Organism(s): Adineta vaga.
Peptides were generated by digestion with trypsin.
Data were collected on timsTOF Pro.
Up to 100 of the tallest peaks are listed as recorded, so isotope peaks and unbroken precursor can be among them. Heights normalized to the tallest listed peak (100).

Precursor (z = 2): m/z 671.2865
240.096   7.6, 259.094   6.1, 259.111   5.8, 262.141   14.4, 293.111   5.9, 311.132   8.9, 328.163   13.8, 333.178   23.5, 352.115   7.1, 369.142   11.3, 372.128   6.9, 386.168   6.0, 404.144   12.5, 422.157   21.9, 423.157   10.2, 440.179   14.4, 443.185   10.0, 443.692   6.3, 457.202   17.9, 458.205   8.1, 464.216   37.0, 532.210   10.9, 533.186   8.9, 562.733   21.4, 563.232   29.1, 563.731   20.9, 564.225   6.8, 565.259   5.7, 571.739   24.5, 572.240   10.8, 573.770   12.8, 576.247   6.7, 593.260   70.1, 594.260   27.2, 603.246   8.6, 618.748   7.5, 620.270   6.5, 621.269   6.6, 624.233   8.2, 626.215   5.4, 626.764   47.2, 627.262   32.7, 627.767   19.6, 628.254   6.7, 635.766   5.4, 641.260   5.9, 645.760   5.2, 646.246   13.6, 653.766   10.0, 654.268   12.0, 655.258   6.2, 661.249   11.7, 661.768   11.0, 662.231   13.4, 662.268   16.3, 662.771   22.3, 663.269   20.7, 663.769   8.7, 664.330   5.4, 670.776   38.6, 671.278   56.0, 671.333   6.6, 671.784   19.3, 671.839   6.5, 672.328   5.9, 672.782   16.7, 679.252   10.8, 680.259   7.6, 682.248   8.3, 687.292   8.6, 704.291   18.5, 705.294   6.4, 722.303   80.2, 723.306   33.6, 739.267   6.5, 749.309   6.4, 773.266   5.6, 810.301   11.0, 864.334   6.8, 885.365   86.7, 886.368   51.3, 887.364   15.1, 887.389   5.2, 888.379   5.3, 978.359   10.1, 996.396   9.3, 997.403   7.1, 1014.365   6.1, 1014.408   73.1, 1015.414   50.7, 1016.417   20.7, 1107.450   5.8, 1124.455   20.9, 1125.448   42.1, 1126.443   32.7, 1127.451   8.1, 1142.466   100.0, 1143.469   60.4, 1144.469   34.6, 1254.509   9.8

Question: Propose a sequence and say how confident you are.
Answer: AQQEYEEMADK (99%)

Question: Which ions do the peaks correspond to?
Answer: 262.141 y2 +DK; 333.178 y3 +A; 464.216 y4 +M; 593.260 y5 +E; 722.303 y6 +E; 885.365 y7 +Y; 443.185 y7(2+); 1014.408 y8 +E; 1142.466 y9 +Q; 571.739 y9(2+); 635.766 y10(2+) +Q; 328.163 b3 +AQQ; 457.202 b4 +E; 620.270 b5 +Y; 749.309 b6 +E; 704.291 y6-18; 996.396 y8-18; 1124.455 y9-18; 1125.448 y9-17; 562.733 y9-18(2+); 563.232 y9-17(2+); 626.764 y10-18(2+); 311.132 b3-17; 440.179 b4-17; 603.246 b5-17; 662.268 prec-18(2+); 662.771 prec-17(2+); 259.094 internal EE; 293.111 internal EY; 386.168 internal QQE; 404.144 internal EYE-18; 422.157 internal EYE; 423.157 internal EYE 13C; 458.205 b4 13C; 563.731 y9-17(2+) 13C; 572.240 y9(2+) 13C; 594.260 y5 13C; 627.262 y10-18(2+) 13C; 627.767 y10-18(2+) 13C2; 663.269 prec-17(2+) 13C; 663.769 prec-17(2+) 13C2; 705.294 y6-18 13C; 723.306 y6 13C; 886.368 y7 13C; 887.364 y7 13C2; 997.403 y8-18 13C; 1015.414 y8 13C; 1016.417 y8 13C2; 1126.443 y9-17 13C; 1127.451 y9-17 13C2; 1143.469 y9 13C; 1144.469 y9 13C2